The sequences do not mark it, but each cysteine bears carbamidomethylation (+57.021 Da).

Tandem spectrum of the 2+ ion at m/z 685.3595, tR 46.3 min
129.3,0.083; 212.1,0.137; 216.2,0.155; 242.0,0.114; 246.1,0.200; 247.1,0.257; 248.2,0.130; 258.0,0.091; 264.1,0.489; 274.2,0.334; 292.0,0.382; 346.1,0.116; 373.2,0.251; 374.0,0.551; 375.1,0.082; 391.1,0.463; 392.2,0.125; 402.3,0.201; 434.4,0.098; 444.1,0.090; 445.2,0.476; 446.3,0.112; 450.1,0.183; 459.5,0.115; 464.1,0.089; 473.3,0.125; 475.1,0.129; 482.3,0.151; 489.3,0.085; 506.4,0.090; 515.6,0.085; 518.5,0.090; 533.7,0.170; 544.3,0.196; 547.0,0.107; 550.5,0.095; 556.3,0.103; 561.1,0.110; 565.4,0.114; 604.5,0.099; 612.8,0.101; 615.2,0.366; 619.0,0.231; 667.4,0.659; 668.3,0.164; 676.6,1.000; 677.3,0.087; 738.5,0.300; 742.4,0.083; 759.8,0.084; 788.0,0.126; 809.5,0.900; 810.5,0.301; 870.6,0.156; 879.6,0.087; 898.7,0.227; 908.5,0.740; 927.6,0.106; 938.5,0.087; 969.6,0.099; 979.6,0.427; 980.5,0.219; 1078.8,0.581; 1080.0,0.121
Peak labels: 482.3 = y4 | 667.4 = y7 | 738.5 = y8 | 809.5 = y9 | 908.5 = y10 | 979.6 = y11 | 1078.8 = y12 | 292.0 = b2 | 391.1 = b3 | 274.2 = b2-H2O | 373.2 = b3-H2O | 444.1 = b4-H2O | 445.2 = b4-NH3 | 544.3 = b5-NH3 | 742.4 = b8-H2O | 870.6 = b10-H2O | 264.1 = a2 | 434.4 = a4 | 604.5 = a6 | 676.6 = precursor-H2O 2+ | 392.2 = b3 iso1 | 446.3 = b4-NH3 iso1 | 668.3 = y7 iso1 | 810.5 = y9 iso1 | 980.5 = y11 iso1
Rank 1: QYVAVAAGGASFTK, probability 99%
Modified residues: none | Elemental formula: C62H96N16O19 | Calculated mass: 1368.7038 Da | Precursor mass error: +0.5 ppm | Matched intensity: 61% | Measured neutral mass: 1368.704 Da

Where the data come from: Taxon: Methylorubrum extorquens PA1. Sample details: strain: PA1; material: bacterial cells; setting: in planta (Arabidopsis thaliana phyllosphere). Peptides were produced with trypsin as the protease. Note that the data were acquired on Orbitrap Fusion with HCD fragmentation. Fragment tolerance: 0.5 m/z.